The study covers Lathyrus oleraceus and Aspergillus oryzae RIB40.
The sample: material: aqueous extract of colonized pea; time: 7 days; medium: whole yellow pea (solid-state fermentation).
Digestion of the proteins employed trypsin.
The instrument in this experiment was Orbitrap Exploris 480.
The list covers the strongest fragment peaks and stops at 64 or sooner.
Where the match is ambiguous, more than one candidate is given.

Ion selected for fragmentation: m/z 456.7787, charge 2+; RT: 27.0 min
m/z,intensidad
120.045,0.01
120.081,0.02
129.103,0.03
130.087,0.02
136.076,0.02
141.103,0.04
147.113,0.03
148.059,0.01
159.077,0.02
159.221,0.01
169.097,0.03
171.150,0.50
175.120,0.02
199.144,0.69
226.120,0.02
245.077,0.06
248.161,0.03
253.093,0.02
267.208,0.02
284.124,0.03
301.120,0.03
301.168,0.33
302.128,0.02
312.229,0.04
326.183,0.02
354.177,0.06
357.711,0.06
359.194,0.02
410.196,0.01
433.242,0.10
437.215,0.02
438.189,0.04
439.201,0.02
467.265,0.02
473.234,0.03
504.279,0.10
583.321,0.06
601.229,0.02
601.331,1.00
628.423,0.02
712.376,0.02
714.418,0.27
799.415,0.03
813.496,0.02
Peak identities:
147.113: y1
248.161: y2
433.242: y4
504.279: y5
601.331: y6
301.168: y6 2+
714.418: y7
357.711: y7 2+
199.144: b2
312.229: b3
129.103: y1-H2O
130.087: y1-NH3
359.194: y3-NH3
583.321: y6-H2O
171.150: a2
141.103: int PA-CO
169.097: int PA
226.120: int PAG
354.177: int PAGQ
Peptide candidates: {"VVIPAGQTK": "99%"}
PTMs: none; Calculated mass: 911.5440 Da; Explained intensity: 86%; Cleavages seen: 6 of 8; From protein: beta-glucosidase (AO090701000274, Q2U8V9); Protein's organism: Aspergillus oryzae; Measured neutral mass: 911.543 Da